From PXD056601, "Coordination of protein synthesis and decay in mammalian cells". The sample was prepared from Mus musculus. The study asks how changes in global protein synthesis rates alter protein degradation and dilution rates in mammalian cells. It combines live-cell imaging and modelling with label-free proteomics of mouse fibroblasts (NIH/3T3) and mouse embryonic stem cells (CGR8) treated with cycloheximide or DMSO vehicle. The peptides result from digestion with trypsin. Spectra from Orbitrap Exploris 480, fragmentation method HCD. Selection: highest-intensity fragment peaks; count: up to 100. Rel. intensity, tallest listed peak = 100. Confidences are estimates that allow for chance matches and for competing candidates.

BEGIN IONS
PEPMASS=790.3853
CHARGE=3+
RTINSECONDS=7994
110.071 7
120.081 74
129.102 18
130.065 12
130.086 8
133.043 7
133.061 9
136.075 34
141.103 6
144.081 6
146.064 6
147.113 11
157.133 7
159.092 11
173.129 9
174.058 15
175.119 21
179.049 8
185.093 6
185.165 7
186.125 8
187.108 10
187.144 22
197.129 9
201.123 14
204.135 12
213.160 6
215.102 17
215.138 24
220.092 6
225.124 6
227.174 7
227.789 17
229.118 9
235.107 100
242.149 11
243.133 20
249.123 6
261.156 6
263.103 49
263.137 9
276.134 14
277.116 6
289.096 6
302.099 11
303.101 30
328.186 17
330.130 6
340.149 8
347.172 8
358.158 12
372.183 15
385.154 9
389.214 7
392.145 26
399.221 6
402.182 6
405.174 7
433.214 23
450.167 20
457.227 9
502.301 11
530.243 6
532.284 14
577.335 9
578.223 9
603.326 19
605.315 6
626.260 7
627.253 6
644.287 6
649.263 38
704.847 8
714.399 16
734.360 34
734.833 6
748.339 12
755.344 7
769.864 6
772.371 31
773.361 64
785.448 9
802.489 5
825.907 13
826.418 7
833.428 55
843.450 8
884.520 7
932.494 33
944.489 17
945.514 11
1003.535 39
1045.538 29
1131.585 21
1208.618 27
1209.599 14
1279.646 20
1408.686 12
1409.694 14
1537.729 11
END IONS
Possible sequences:
* DFELDVLEEAYTTEHW(kyn)LVR	moderate, 80%
Neutral mass: 2368.134 Da
What each peak is: 175.119: y1, 577.335: y4, 714.399: y5, 843.450: y6, 944.489: y7, 1045.538: y8, 1208.618: y9, 1279.646: y10, 1408.686: y11, 704.847: y11^2, 1537.729: y12, 825.907: y13^2, 263.103: b2, 392.145: b3, 826.418: y6-NH3, 235.107: a2, 328.186: LDV internal, 330.130: EEA internal, 340.149: ELD-H2O internal, 358.158: ELD internal, 457.227: ELDV internal, 110.071: immonium H, 120.081: immonium F, 136.075: immonium Y, 159.092: immonium W, 1409.694: y11 iso1